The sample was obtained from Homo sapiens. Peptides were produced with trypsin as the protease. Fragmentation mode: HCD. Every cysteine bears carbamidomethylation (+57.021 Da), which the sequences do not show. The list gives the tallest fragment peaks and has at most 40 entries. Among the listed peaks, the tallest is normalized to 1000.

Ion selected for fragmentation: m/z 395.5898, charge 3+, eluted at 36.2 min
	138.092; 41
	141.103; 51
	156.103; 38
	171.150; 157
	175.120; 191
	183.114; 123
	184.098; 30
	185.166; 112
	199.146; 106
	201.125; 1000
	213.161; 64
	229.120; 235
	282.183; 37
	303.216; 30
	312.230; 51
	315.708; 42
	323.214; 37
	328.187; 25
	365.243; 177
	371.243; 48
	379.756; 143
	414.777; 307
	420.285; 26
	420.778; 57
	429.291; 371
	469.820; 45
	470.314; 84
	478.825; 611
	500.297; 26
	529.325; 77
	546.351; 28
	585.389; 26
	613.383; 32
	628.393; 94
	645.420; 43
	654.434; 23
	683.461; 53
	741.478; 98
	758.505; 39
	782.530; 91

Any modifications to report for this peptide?
None to report.

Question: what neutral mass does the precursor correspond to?
The m/z less the proton mass (1.00728), all multiplied by 3, is 1183.748 Da.

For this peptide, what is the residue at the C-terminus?
It is lysine (K).

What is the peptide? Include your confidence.
DLVVLVSRRK (near certain)

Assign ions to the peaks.
  201.125 a2
  478.825 y8^2
  429.291 y7^2
  229.120 b2
  171.150 VV-CO internal
  379.756 y6^2
  185.166 LV-CO internal
  199.146 VV internal
  741.478 y6-NH3
  628.393 y5-NH3
  470.314 y8-NH3^2
  529.325 y4-NH3
  213.161 LV internal
  420.778 y7-NH3^2
  312.230 LVV internal
  371.243 y6-NH3^2
  469.820 y8-H2O^2
  645.420 y5
  758.505 y6
  323.214 y5^2
  303.216 y2
  546.351 y4
  420.285 y7-H2O^2
  328.187 b3

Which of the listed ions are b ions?
b2 and b3.

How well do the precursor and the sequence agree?
The m/z should be 395.5873 in theory, so the error is +6.3 ppm.

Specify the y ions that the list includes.
y2, y4, y5, y6, y7 and y8.

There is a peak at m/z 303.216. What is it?
mz=303.216; ion=y2; description=the last 2 residues (RK), charge 1+